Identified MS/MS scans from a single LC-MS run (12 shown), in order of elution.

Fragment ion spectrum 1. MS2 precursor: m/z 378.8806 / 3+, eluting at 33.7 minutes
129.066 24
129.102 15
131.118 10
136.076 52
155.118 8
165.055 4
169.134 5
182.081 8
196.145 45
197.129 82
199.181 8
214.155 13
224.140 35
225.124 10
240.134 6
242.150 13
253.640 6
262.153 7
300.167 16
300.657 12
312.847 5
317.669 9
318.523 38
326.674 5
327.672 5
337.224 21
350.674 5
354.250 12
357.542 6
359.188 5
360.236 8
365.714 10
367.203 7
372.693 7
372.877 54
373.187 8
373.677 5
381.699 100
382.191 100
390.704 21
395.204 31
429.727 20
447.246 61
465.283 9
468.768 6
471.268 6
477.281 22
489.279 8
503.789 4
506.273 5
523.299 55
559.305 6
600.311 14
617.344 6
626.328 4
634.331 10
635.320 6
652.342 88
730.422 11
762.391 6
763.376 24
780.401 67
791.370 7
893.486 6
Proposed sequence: QIIQEKRGY 99%
Peak labels:
129.066 24 unknown
129.102 15 unknown
131.118 10 unknown
136.076 52 immonium Y
155.118 8 unknown
165.055 4 unknown
169.134 5 unknown
182.081 8 y1
196.145 45 unknown
197.129 82 unknown
199.181 8 unknown
214.155 13 a2
224.140 35 b2-H2O
225.124 10 b2-NH3
240.134 6 unknown
242.150 13 b2
253.640 6 y4-NH3 2+
262.153 7 y4 2+
300.167 16 unknown
300.657 12 unknown
312.847 5 unknown
317.669 9 y5-H2O 2+
318.523 38 unknown
326.674 5 y5 2+
327.672 5 unknown
337.224 21 b3-H2O
350.674 5 unknown
354.250 12 unknown
357.542 6 unknown
359.188 5 unknown
360.236 8 unknown
365.714 10 unknown
367.203 7 unknown
372.693 7 unknown
372.877 54 precursor-H2O 3+
373.187 8 unknown
373.677 5 unknown
381.699 100 y6-H2O 2+
382.191 100 y6-NH3 2+
390.704 21 y6 2+
395.204 31 y3
429.727 20 unknown
447.246 61 y7 2+
465.283 9 b4-H2O
468.768 6 b8-NH3 2+
471.268 6 EKRG internal
477.281 22 b8 2+
489.279 8 unknown
503.789 4 y8 2+
506.273 5 y4-NH3
523.299 55 y4
559.305 6 unknown
600.311 14 unknown
617.344 6 unknown
626.328 4 unknown
634.331 10 y5-H2O
635.320 6 y5-NH3
652.342 88 y5
730.422 11 unknown
762.391 6 y6-H2O
763.376 24 y6-NH3
780.401 67 y6
791.370 7 unknown
893.486 6 y7

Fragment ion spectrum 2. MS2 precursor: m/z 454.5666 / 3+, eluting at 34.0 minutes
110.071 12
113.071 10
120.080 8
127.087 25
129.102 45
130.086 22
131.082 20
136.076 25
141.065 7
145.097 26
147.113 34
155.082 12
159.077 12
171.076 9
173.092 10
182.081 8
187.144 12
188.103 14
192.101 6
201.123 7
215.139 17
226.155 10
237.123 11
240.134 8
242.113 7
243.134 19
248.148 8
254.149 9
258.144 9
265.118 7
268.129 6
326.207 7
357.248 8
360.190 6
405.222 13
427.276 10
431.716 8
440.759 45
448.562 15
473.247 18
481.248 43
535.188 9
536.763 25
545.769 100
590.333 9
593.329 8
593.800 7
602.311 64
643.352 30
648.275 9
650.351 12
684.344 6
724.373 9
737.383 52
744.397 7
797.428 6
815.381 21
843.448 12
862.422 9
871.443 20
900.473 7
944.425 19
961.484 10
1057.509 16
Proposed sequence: GTIEVQRGNMEK 90%
Peak labels:
110.071 12 unknown
113.071 10 unknown
120.080 8 unknown
127.087 25 unknown
129.102 45 y1-H2O
130.086 22 y1-NH3
131.082 20 a2
136.076 25 unknown
141.065 7 b2-H2O
145.097 26 unknown
147.113 34 y1
155.082 12 unknown
159.077 12 b2
171.076 9 unknown
173.092 10 unknown
182.081 8 unknown
187.144 12 unknown
188.103 14 unknown
192.101 6 unknown
201.123 7 unknown
215.139 17 unknown
226.155 10 unknown
237.123 11 unknown
240.134 8 unknown
242.113 7 unknown
243.134 19 unknown
248.148 8 unknown
254.149 9 b3-H2O
258.144 9 y2-H2O
265.118 7 unknown
268.129 6 unknown
326.207 7 unknown
357.248 8 unknown
360.190 6 unknown
405.222 13 unknown
427.276 10 unknown
431.716 8 y7 2+
440.759 45 unknown
448.562 15 precursor-H2O 3+
473.247 18 unknown
481.248 43 y8 2+
535.188 9 unknown
536.763 25 y9-H2O 2+
545.769 100 y9 2+
590.333 9 unknown
593.329 8 unknown
593.800 7 y10-NH3 2+
602.311 64 y10 2+
643.352 30 unknown
648.275 9 unknown
650.351 12 unknown
684.344 6 unknown
724.373 9 unknown
737.383 52 unknown
744.397 7 unknown
797.428 6 unknown
815.381 21 unknown
843.448 12 unknown
862.422 9 y7
871.443 20 unknown
900.473 7 unknown
944.425 19 unknown
961.484 10 y8
1057.509 16 unknown

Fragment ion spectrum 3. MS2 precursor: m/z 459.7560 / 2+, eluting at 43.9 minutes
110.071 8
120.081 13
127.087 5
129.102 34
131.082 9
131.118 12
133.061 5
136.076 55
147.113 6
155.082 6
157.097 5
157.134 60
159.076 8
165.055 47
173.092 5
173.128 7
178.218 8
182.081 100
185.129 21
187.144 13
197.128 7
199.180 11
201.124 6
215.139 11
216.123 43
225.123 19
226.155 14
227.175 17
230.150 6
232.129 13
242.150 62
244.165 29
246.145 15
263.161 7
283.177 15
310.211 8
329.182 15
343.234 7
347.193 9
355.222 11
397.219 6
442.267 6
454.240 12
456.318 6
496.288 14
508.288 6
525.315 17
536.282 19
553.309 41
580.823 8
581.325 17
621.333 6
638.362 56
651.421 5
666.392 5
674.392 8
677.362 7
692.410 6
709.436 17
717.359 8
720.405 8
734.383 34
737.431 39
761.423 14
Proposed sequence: ALGPKNGVY 98%
Peak labels:
110.071 8 unknown
120.081 13 unknown
127.087 5 GP-CO internal
129.102 34 GV-CO internal
131.082 9 unknown
131.118 12 unknown
133.061 5 unknown
136.076 55 immonium Y
147.113 6 unknown
155.082 6 GP internal
157.097 5 GV internal
157.134 60 a2
159.076 8 unknown
165.055 47 unknown
173.092 5 unknown
173.128 7 unknown
178.218 8 unknown
182.081 100 y1
185.129 21 b2
187.144 13 unknown
197.128 7 unknown
199.180 11 unknown
201.124 6 unknown
215.139 11 unknown
216.123 43 unknown
225.123 19 unknown
226.155 14 PK internal
227.175 17 unknown
230.150 6 unknown
232.129 13 unknown
242.150 62 b3
244.165 29 unknown
246.145 15 unknown
263.161 7 unknown
283.177 15 GPK internal
310.211 8 unknown
329.182 15 unknown
343.234 7 unknown
347.193 9 unknown
355.222 11 unknown
397.219 6 GPKN internal
442.267 6 unknown
454.240 12 unknown
456.318 6 unknown
496.288 14 PKNGV internal
508.288 6 unknown
525.315 17 unknown
536.282 19 unknown
553.309 41 unknown
580.823 8 unknown
581.325 17 unknown
621.333 6 b7-NH3
638.362 56 b7
651.421 5 unknown
666.392 5 unknown
674.392 8 unknown
677.362 7 y6
692.410 6 unknown
709.436 17 a8
717.359 8 y7-NH3
720.405 8 b8-NH3
734.383 34 y7
737.431 39 b8
761.423 14 unknown
Probable second peptide in the scan: GTSSMIVPK, charge 2, m/z 460.25; its peaks: y1 147.113 | b2 159.076 | y2 244.165 | y3 343.234 | y4 456.318 | y6 674.392 | y7 761.423

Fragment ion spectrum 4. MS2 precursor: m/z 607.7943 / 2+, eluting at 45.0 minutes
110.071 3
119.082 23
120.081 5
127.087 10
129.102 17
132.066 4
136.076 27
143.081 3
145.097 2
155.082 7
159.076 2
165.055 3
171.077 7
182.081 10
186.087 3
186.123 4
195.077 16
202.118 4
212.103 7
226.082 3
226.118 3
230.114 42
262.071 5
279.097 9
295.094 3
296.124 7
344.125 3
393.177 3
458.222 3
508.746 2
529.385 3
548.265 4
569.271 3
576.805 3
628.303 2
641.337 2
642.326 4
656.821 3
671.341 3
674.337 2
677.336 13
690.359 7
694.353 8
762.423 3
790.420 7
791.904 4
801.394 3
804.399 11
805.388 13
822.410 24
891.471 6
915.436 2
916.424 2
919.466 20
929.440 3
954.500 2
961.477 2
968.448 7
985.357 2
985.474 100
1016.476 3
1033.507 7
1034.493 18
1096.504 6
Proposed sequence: TQYQRIENY 99%
Peak labels:
110.071 3 unknown
119.082 23 unknown
120.081 5 unknown
127.087 10 unknown
129.102 17 unknown
132.066 4 unknown
136.076 27 immonium Y
143.081 3 unknown
145.097 2 unknown
155.082 7 unknown
159.076 2 unknown
165.055 3 unknown
171.077 7 unknown
182.081 10 y1
186.087 3 unknown
186.123 4 unknown
195.077 16 unknown
202.118 4 a2
212.103 7 b2-H2O
226.082 3 unknown
226.118 3 unknown
230.114 42 b2
262.071 5 unknown
279.097 9 y2-NH3
295.094 3 unknown
296.124 7 y2
344.125 3 unknown
393.177 3 b3
458.222 3 unknown
508.746 2 b8-NH3 2+
529.385 3 unknown
548.265 4 y8-H2O 2+
569.271 3 unknown
576.805 3 unknown
628.303 2 unknown
641.337 2 unknown
642.326 4 unknown
656.821 3 unknown
671.341 3 unknown
674.337 2 unknown
677.336 13 b5
690.359 7 unknown
694.353 8 y5
762.423 3 a6
790.420 7 b6
791.904 4 unknown
801.394 3 unknown
804.399 11 y6-H2O
805.388 13 y6-NH3
822.410 24 y6
891.471 6 a7
915.436 2 unknown
916.424 2 unknown
919.466 20 b7
929.440 3 unknown
954.500 2 unknown
961.477 2 unknown
968.448 7 y7-NH3
985.357 2 unknown
985.474 100 y7
1016.476 3 b8-NH3
1033.507 7 b8
1034.493 18 unknown
1096.504 6 y8-NH3

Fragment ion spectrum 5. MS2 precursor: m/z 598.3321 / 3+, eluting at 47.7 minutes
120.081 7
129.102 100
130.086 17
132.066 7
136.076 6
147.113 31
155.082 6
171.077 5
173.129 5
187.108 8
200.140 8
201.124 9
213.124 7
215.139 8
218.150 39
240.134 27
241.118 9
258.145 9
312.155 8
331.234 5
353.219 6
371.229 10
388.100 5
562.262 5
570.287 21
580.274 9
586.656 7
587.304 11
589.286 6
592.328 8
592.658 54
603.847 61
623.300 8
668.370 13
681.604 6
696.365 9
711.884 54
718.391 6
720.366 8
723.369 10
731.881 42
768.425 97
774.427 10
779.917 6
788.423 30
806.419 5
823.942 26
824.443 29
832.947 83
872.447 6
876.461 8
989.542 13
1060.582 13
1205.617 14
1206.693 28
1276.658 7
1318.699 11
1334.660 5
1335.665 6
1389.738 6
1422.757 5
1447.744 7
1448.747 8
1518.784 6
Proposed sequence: KELSEPSSTRIYAIAK 99%
Peak labels:
120.081 7 unknown
129.102 100 y1-H2O
130.086 17 y1-NH3
132.066 7 unknown
136.076 6 immonium Y
147.113 31 y1
155.082 6 unknown
171.077 5 unknown
173.129 5 unknown
187.108 8 unknown
200.140 8 y2-H2O
201.124 9 y2-NH3
213.124 7 unknown
215.139 8 unknown
218.150 39 y2
240.134 27 b2-H2O
241.118 9 b2-NH3
258.145 9 b2
312.155 8 unknown
331.234 5 y3
353.219 6 b3-H2O
371.229 10 b3
388.100 5 unknown
562.262 5 unknown
570.287 21 unknown
580.274 9 unknown
586.656 7 unknown
587.304 11 b5
589.286 6 unknown
592.328 8 precursor-H2O 3+
592.658 54 precursor-NH3 3+
603.847 61 y11 2+
623.300 8 unknown
668.370 13 y12 2+
681.604 6 unknown
696.365 9 b12 2+
711.884 54 y13 2+
718.391 6 unknown
720.366 8 unknown
723.369 10 b13-NH3 2+
731.881 42 b13 2+
768.425 97 y14 2+
774.427 10 unknown
779.917 6 b14-NH3 2+
788.423 30 b14 2+
806.419 5 unknown
823.942 26 b15 2+
824.443 29 b15 2+ iso1
832.947 83 y15 2+
872.447 6 unknown
876.461 8 unknown
989.542 13 unknown
1060.582 13 unknown
1205.617 14 unknown
1206.693 28 y11
1276.658 7 unknown
1318.699 11 y12-NH3
1334.660 5 unknown
1335.665 6 unknown
1389.738 6 unknown
1422.757 5 y13
1447.744 7 unknown
1448.747 8 unknown
1518.784 6 unknown

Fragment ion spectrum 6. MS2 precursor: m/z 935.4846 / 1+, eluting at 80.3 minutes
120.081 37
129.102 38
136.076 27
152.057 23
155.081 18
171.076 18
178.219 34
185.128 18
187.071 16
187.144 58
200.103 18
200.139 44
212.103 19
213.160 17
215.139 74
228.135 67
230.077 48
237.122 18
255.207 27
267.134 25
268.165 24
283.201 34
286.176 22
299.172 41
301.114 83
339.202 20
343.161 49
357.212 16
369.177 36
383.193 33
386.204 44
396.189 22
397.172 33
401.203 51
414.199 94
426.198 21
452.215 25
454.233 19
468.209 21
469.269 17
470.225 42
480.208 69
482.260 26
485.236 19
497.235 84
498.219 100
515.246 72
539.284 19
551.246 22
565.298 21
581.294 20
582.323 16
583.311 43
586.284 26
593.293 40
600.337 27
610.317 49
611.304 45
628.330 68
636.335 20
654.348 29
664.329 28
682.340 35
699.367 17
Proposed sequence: TLADNIAAF 99%
Peak labels:
120.081 37 immonium F
129.102 38 unknown
136.076 27 unknown
152.057 23 unknown
155.081 18 unknown
171.076 18 unknown
178.219 34 unknown
185.128 18 unknown
187.071 16 unknown
187.144 58 a2
200.103 18 unknown
200.139 44 unknown
212.103 19 unknown
213.160 17 unknown
215.139 74 b2
228.135 67 unknown
230.077 48 unknown
237.122 18 y2
255.207 27 unknown
267.134 25 unknown
268.165 24 unknown
283.201 34 unknown
286.176 22 b3
299.172 41 NIA internal
301.114 83 ADN internal
339.202 20 unknown
343.161 49 DNI internal
357.212 16 unknown
369.177 36 unknown
383.193 33 b4-H2O
386.204 44 unknown
396.189 22 unknown
397.172 33 unknown
401.203 51 b4
414.199 94 LADN internal
426.198 21 unknown
452.215 25 unknown
454.233 19 unknown
468.209 21 unknown
469.269 17 unknown
470.225 42 unknown
480.208 69 unknown
482.260 26 unknown
485.236 19 unknown
497.235 84 b5-H2O
498.219 100 b5-NH3
515.246 72 b5
539.284 19 unknown
551.246 22 unknown
565.298 21 unknown
581.294 20 unknown
582.323 16 unknown
583.311 43 unknown
586.284 26 unknown
593.293 40 unknown
600.337 27 a6
610.317 49 b6-H2O
611.304 45 b6-NH3
628.330 68 b6
636.335 20 unknown
654.348 29 unknown
664.329 28 unknown
682.340 35 b7-NH3
699.367 17 b7

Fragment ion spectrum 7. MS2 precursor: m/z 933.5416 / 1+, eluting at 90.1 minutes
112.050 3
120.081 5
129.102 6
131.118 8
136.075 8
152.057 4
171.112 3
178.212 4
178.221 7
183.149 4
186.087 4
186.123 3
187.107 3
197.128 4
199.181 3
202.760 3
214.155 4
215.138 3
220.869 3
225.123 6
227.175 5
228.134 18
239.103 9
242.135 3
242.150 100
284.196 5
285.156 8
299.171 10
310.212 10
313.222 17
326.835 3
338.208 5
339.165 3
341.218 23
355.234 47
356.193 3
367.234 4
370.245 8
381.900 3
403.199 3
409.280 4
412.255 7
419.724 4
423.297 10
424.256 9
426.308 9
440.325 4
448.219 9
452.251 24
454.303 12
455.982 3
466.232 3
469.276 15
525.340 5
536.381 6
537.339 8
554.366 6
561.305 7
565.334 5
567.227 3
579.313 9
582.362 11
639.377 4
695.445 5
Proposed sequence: LQILGGLGY 99%
Peak labels:
112.050 3 unknown
120.081 5 unknown
129.102 6 unknown
131.118 8 unknown
136.075 8 immonium Y
152.057 4 unknown
171.112 3 unknown
178.212 4 unknown
178.221 7 unknown
183.149 4 unknown
186.087 4 unknown
186.123 3 unknown
187.107 3 unknown
197.128 4 unknown
199.181 3 unknown
202.760 3 unknown
214.155 4 a2
215.138 3 unknown
220.869 3 unknown
225.123 6 unknown
227.175 5 unknown
228.134 18 LGG internal
239.103 9 y2
242.135 3 unknown
242.150 100 b2
284.196 5 ILG internal
285.156 8 GGLG internal
299.171 10 unknown
310.212 10 unknown
313.222 17 unknown
326.835 3 unknown
338.208 5 unknown
339.165 3 unknown
341.218 23 ILGG internal
355.234 47 b3
356.193 3 unknown
367.234 4 unknown
370.245 8 unknown
381.900 3 unknown
403.199 3 unknown
409.280 4 unknown
412.255 7 QILG internal
419.724 4 unknown
423.297 10 unknown
424.256 9 unknown
426.308 9 unknown
440.325 4 unknown
448.219 9 unknown
452.251 24 unknown
454.303 12 unknown
455.982 3 unknown
466.232 3 y5
469.276 15 unknown
525.340 5 b5
536.381 6 unknown
537.339 8 unknown
554.366 6 a6
561.305 7 unknown
565.334 5 b6-NH3
567.227 3 unknown
579.313 9 y6
582.362 11 b6
639.377 4 unknown
695.445 5 b7

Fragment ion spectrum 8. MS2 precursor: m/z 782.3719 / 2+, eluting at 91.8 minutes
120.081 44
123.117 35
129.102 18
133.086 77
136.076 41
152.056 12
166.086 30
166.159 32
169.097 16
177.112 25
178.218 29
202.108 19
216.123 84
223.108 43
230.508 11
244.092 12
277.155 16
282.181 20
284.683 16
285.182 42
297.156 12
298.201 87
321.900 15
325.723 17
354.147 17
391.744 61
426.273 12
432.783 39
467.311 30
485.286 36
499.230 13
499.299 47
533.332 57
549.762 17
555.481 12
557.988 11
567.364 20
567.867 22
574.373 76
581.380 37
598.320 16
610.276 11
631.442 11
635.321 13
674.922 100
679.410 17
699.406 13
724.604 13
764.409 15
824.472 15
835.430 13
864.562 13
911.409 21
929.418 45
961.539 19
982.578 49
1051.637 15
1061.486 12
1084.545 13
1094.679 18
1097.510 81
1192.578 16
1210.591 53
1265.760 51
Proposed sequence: DDTKPDGSLPAIMGF 90%
Peak labels:
120.081 44 immonium F
123.117 35 unknown
129.102 18 unknown
133.086 77 unknown
136.076 41 unknown
152.056 12 unknown
166.086 30 y1
166.159 32 unknown
169.097 16 unknown
177.112 25 unknown
178.218 29 unknown
202.108 19 unknown
216.123 84 unknown
223.108 43 y2
230.508 11 unknown
244.092 12 unknown
277.155 16 unknown
282.181 20 unknown
284.683 16 unknown
285.182 42 unknown
297.156 12 unknown
298.201 87 unknown
321.900 15 unknown
325.723 17 unknown
354.147 17 y3
391.744 61 unknown
426.273 12 unknown
432.783 39 unknown
467.311 30 unknown
485.286 36 unknown
499.230 13 unknown
499.299 47 unknown
533.332 57 unknown
549.762 17 unknown
555.481 12 unknown
557.988 11 unknown
567.364 20 unknown
567.867 22 unknown
574.373 76 unknown
581.380 37 unknown
598.320 16 unknown
610.276 11 unknown
631.442 11 unknown
635.321 13 y6
674.922 100 unknown
679.410 17 unknown
699.406 13 unknown
724.604 13 unknown
764.409 15 unknown
824.472 15 unknown
835.430 13 y8
864.562 13 unknown
911.409 21 b9-H2O
929.418 45 b9
961.539 19 unknown
982.578 49 unknown
1051.637 15 unknown
1061.486 12 unknown
1084.545 13 unknown
1094.679 18 unknown
1097.510 81 b11
1192.578 16 b12-H2O
1210.591 53 b12
1265.760 51 unknown

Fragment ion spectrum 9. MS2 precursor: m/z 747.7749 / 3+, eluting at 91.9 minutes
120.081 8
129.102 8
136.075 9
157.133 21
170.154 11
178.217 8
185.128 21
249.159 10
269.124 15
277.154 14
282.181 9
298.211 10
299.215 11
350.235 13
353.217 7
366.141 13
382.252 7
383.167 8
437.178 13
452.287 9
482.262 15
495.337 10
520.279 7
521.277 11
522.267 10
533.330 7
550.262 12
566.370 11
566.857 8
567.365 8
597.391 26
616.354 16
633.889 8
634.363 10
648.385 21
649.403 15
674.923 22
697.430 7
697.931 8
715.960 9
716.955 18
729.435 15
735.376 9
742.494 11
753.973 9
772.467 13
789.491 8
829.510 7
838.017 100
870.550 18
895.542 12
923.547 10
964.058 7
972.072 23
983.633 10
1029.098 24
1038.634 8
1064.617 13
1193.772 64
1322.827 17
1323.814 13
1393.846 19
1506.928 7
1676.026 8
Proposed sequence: IAGGPGNPALAEPLIQNVRKIL 99%
Peak labels:
120.081 8 unknown
129.102 8 unknown
136.075 9 unknown
157.133 21 a2
170.154 11 unknown
178.217 8 unknown
185.128 21 b2
249.159 10 unknown
269.124 15 PGN internal
277.154 14 unknown
282.181 9 PAL internal
298.211 10 unknown
299.215 11 unknown
350.235 13 unknown
353.217 7 PALA internal
366.141 13 unknown
382.252 7 unknown
383.167 8 unknown
437.178 13 unknown
452.287 9 PLIQ internal
482.262 15 PALAE internal
495.337 10 unknown
520.279 7 unknown
521.277 11 unknown
522.267 10 unknown
533.330 7 unknown
550.262 12 b7-NH3
566.370 11 unknown
566.857 8 unknown
567.365 8 unknown
597.391 26 y10 2+
616.354 16 unknown
633.889 8 unknown
634.363 10 unknown
648.385 21 unknown
649.403 15 unknown
674.923 22 unknown
697.430 7 y12 2+
697.931 8 y12 2+ iso1
715.960 9 unknown
716.955 18 unknown
729.435 15 unknown
735.376 9 b9
742.494 11 y6
753.973 9 y13 2+
772.467 13 unknown
789.491 8 y14 2+
829.510 7 y15-NH3 2+
838.017 100 y15 2+
870.550 18 y7
895.542 12 unknown
923.547 10 y17 2+
964.058 7 unknown
972.072 23 y18 2+
983.633 10 y8
1029.098 24 y20 2+
1038.634 8 unknown
1064.617 13 y21 2+
1193.772 64 y10
1322.827 17 y11
1323.814 13 unknown
1393.846 19 y12
1506.928 7 y13
1676.026 8 unknown

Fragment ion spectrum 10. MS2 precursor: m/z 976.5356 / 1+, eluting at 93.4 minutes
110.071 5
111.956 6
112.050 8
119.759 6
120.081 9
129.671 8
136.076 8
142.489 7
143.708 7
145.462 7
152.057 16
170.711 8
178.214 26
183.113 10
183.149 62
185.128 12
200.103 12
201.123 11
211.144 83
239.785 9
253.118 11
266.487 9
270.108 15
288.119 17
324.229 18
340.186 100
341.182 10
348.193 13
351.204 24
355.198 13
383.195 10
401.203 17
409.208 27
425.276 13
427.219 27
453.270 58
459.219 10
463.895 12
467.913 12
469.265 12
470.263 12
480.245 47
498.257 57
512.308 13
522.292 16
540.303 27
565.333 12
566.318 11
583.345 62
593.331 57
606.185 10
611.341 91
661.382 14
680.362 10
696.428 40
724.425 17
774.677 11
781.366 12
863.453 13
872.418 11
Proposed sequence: LPLESALSF 99%
Peak labels:
110.071 5 unknown
111.956 6 unknown
112.050 8 unknown
119.759 6 unknown
120.081 9 immonium F
129.671 8 unknown
136.076 8 unknown
142.489 7 unknown
143.708 7 unknown
145.462 7 unknown
152.057 16 unknown
170.711 8 unknown
178.214 26 unknown
183.113 10 unknown
183.149 62 a2
185.128 12 unknown
200.103 12 unknown
201.123 11 unknown
211.144 83 b2
239.785 9 unknown
253.118 11 y2
266.487 9 unknown
270.108 15 ESA-H2O internal
288.119 17 ESA internal
324.229 18 b3
340.186 100 PLE internal
341.182 10 unknown
348.193 13 y3-H2O
351.204 24 unknown
355.198 13 unknown
383.195 10 unknown
401.203 17 LESA internal
409.208 27 unknown
425.276 13 a4
427.219 27 PLES internal
453.270 58 b4
459.219 10 unknown
463.895 12 unknown
467.913 12 unknown
469.265 12 unknown
470.263 12 unknown
480.245 47 unknown
498.257 57 PLESA internal
512.308 13 a5
522.292 16 b5-H2O
540.303 27 b5
565.333 12 unknown
566.318 11 unknown
583.345 62 a6
593.331 57 b6-H2O
606.185 10 unknown
611.341 91 b6
661.382 14 unknown
680.362 10 unknown
696.428 40 a7
724.425 17 b7
774.677 11 unknown
781.366 12 unknown
863.453 13 y8
872.418 11 unknown

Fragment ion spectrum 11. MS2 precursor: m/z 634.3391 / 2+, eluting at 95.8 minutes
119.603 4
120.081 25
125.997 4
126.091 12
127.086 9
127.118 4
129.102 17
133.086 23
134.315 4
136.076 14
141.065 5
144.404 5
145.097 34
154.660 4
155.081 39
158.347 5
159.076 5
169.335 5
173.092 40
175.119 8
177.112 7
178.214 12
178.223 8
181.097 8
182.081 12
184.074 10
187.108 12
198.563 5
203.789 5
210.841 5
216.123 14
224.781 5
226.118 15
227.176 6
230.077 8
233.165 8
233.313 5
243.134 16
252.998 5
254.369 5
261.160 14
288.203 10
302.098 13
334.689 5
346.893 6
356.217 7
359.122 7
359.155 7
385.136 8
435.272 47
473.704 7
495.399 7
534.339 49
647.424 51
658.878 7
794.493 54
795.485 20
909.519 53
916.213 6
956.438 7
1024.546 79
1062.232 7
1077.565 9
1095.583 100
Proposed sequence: ATADDFLVFLR 99%
Peak labels:
119.603 4 unknown
120.081 25 immonium F
125.997 4 unknown
126.091 12 unknown
127.086 9 unknown
127.118 4 unknown
129.102 17 unknown
133.086 23 unknown
134.315 4 unknown
136.076 14 unknown
141.065 5 unknown
144.404 5 unknown
145.097 34 a2
154.660 4 unknown
155.081 39 b2-H2O
158.347 5 unknown
159.076 5 unknown
169.335 5 unknown
173.092 40 b2
175.119 8 y1
177.112 7 unknown
178.214 12 unknown
178.223 8 unknown
181.097 8 unknown
182.081 12 unknown
184.074 10 unknown
187.108 12 unknown
198.563 5 unknown
203.789 5 unknown
210.841 5 unknown
216.123 14 unknown
224.781 5 unknown
226.118 15 b3-H2O
227.176 6 unknown
230.077 8 unknown
233.165 8 FL-CO internal
233.313 5 unknown
243.134 16 unknown
252.998 5 unknown
254.369 5 unknown
261.160 14 FL internal
288.203 10 y2
302.098 13 ADD internal
334.689 5 unknown
346.893 6 unknown
356.217 7 unknown
359.122 7 unknown
359.155 7 b4
385.136 8 unknown
435.272 47 y3
473.704 7 unknown
495.399 7 unknown
534.339 49 y4
647.424 51 y5
658.878 7 unknown
794.493 54 y6
795.485 20 unknown
909.519 53 y7
916.213 6 unknown
956.438 7 unknown
1024.546 79 y8
1062.232 7 unknown
1077.565 9 y9-H2O
1095.583 100 y9

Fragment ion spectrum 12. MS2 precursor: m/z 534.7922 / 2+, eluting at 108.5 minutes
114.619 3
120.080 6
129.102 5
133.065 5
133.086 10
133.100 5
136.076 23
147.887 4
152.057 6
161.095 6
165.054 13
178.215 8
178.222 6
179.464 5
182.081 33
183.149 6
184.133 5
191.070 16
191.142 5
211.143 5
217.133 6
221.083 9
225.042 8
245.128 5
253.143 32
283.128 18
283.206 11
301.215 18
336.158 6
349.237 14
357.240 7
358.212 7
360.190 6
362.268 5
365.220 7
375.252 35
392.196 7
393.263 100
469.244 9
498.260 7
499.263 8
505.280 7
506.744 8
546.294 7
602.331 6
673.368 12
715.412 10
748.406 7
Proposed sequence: LPFFPIATY 99%
Peak labels:
114.619 3 unknown
120.080 6 immonium F
129.102 5 unknown
133.065 5 unknown
133.086 10 unknown
133.100 5 unknown
136.076 23 immonium Y
147.887 4 unknown
152.057 6 unknown
161.095 6 unknown
165.054 13 unknown
178.215 8 unknown
178.222 6 unknown
179.464 5 unknown
182.081 33 y1
183.149 6 a2
184.133 5 unknown
191.070 16 unknown
191.142 5 unknown
211.143 5 b2
217.133 6 unknown
221.083 9 unknown
225.042 8 unknown
245.128 5 unknown
253.143 32 unknown
283.128 18 y2
283.206 11 unknown
301.215 18 unknown
336.158 6 y3-H2O
349.237 14 unknown
357.240 7 unknown
358.212 7 b3
360.190 6 unknown
362.268 5 unknown
365.220 7 unknown
375.252 35 unknown
392.196 7 PFF internal
393.263 100 unknown
469.244 9 unknown
498.260 7 unknown
499.263 8 unknown
505.280 7 b4
506.744 8 unknown
546.294 7 y5-H2O
602.331 6 b5
673.368 12 PFFPIA internal
715.412 10 b6
748.406 7 unknown

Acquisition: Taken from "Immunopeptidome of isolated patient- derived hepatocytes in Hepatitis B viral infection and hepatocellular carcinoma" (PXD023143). Source species: Homo sapiens. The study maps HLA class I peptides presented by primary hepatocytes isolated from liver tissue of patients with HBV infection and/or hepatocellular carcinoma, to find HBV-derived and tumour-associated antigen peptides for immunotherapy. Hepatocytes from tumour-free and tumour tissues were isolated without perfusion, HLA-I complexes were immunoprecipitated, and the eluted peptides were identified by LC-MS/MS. Experimental condition: extract: HLA-I bound peptides (immunoprecipitation). Enzyme: none (no digestion step). Peptides were fragmented with HCD and the spectra were recorded on Orbitrap Fusion Lumos.